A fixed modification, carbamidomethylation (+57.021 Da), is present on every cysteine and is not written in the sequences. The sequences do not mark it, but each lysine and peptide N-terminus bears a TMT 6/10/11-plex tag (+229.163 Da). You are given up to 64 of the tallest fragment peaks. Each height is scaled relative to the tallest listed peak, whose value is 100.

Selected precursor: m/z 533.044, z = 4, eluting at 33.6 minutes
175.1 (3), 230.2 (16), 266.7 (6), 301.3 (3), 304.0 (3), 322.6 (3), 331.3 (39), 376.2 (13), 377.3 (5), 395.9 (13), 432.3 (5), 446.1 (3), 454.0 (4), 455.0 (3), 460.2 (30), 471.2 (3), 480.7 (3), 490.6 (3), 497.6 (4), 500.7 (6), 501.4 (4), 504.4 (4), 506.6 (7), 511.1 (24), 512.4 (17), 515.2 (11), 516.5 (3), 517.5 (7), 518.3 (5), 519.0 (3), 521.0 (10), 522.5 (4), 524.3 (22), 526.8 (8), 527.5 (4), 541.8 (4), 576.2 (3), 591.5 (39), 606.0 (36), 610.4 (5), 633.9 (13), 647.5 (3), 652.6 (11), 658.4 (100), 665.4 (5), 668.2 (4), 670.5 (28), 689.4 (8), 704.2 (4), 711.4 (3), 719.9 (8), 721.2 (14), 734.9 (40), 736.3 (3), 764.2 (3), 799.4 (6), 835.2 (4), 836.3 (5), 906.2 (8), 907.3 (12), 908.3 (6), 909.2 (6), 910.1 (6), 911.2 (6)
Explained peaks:
| m/z | ion |
|---|---|
| 376.2 | y1 +K |
| 331.3 | y3²⁺ +ER |
| 301.3 | b1 +A |
| 432.3 | b2 +M |
| 606.0 | b6²⁺ |
| 670.5 | b7²⁺ +E |
| 734.9 | b8²⁺ +E |
| 799.4 | b9²⁺ +E |
| 515.2 | y2-NH3 |
| 460.2 | y5²⁺ or b4²⁺ |
Candidate: AMKEYEEEERK (high, 99%)
Mods: only the fixed ones
Formula: C84[13C]12H156N19[15N]3O29S
Calculated monoisotopic mass: 2128.1443 Da
Matched intensity: 31%
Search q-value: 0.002
Protein match: Hsp90 co-chaperone Cdc37 (CDC37, Q16543)
Protein positions: 274-284
Measured neutral mass: 2128.147 Da
Stretches of unproven order: K3-E6

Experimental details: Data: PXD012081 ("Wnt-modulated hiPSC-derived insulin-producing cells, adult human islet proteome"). The origin of the sample is Homo sapiens. Cells and islets lysed, FASP digestion, TMT 11-plex labelling, offline basic pH reversed-phase fractionation into 12 fractions; nanoLC (Accucore C18, 2.5 h gradient) on Orbitrap Fusion with multi-notch SPS-MS3 quantification. Experimental condition: run type: fraction series; material: hiPSC-derived pancreatic endocrine cells and adult pancreatic islets (mixed in TMT pool); extract: basic pH reversed-phase peptide fraction. The peptides result from digestion with trypsin. Which instrument and fragmentation? Orbitrap Fusion and CID. Fragment m/z values are accurate only to about 0.5.